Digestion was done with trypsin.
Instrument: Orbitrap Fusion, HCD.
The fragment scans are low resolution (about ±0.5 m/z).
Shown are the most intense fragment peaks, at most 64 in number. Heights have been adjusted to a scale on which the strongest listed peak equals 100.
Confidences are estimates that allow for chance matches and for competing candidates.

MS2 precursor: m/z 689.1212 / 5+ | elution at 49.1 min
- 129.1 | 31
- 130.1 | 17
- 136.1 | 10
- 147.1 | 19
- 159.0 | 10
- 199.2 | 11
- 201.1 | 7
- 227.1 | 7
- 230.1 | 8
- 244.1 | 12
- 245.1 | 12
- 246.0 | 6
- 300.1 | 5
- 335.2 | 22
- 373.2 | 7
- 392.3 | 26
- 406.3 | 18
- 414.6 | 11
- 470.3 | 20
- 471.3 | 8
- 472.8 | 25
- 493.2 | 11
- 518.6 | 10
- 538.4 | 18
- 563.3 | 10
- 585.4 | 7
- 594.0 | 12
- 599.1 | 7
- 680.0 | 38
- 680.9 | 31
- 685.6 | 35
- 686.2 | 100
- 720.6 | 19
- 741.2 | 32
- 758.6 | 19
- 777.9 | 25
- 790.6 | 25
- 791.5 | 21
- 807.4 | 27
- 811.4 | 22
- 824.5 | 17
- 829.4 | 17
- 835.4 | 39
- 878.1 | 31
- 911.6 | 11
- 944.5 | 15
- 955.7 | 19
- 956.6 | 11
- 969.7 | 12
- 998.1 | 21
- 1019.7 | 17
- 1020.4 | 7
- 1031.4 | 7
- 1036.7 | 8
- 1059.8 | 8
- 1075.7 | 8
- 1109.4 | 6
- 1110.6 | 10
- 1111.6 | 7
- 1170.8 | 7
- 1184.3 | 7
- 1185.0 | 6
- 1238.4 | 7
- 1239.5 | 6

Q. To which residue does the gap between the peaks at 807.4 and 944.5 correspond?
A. Taking the difference yields 137.1, in agreement with histidine (H), residue mass 137.1.

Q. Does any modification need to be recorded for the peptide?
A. None to report.

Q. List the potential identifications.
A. MEREQHQTEIRDLQDQLSEMHDELDSTK (confidence 99%)

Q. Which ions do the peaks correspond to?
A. {"147.1": "y1 +K", "335.2": "y3 +ST", "563.3": "y5 +LD", "807.4": "y7 +DE", "944.5": "y8 +H", "472.8": "y8^2", "538.4": "y9^2 +M", "824.5": "y14^2", "758.6": "y19^3", "835.4": "y21^3 +TE", "878.1": "y22^3 +Q", "811.4": "b6", "406.3": "b6^2", "470.3": "b7^2 +Q", "585.4": "b9^2 +TE", "777.9": "b12^2 +IRD", "599.1": "b14^3 +LQ", "955.7": "b15^2 +D", "1019.7": "b16^2 +Q", "680.0": "b16^3", "1184.3": "b19^2 +LSE", "1036.7": "b25^3", "129.1": "y1-H2O", "230.1": "y2-H2O", "1110.6": "b18-H2O^2", "685.6": "precursor-H2O^5"}

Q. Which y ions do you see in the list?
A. y1, y3, y5, y7, y8, y9, y14, y19, y21 and y22.

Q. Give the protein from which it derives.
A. Cingulin-like protein 1 (Cgnl1, Q6AW69), residues 687 to 714.